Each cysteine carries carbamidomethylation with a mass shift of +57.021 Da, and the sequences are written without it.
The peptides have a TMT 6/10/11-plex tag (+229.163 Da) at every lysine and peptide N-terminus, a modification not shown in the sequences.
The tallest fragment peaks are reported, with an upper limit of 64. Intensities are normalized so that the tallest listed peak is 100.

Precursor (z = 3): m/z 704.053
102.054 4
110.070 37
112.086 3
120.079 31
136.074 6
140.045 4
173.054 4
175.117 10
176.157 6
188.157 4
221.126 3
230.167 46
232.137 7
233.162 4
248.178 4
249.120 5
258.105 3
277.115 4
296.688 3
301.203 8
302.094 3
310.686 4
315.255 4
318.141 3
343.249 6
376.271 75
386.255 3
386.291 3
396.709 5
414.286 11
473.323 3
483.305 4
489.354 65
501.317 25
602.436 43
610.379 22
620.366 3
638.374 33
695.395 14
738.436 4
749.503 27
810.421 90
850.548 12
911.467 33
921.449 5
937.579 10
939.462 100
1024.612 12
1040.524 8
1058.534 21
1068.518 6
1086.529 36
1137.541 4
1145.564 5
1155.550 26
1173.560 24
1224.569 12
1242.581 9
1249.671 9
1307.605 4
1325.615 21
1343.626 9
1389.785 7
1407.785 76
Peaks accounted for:
E immonium	102.054
H immonium	110.070
F immonium	120.079
internal GD	173.054
internal TF-CO	221.126
tag ion	230.167
internal TF	249.120
internal EF	277.115
b1	301.203
internal GDE	302.094
b4-H2O^2+	310.686
y1	376.271
a2	386.291
b6-H2O^2+	396.709
b2	414.286
a3	473.323
b3-H2O	483.305
y2	489.354
b3	501.317
y3	602.436
a4	610.379
b4-H2O	620.366
b4	638.374
b5	695.395
y4	749.503
b6	810.421
y5	850.548
a7	911.467
b7-H2O	921.449
y6	937.579
b7	939.462
y7	1024.612
a8	1058.534
b8-H2O	1068.518
b8	1086.529
a9	1145.564
b9-H2O	1155.550
b9	1173.560
b10-H2O	1242.581
b11-H2O	1343.626
Best candidate: AISHGDEFSSTFLIK [almost certain]
Molecular formula: C91[13C]8H154N20[15N]2O28
Share of listed intensity explained: 80%
Observed mass: 2109.137 Da
Order not fixed by the main ion series: none

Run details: The sample was obtained from Nematostella vectensis. Sample details: material: decellularized mesoglea (extracellular matrix). Proteolysis was carried out with trypsin. The instrument was Q Exactive.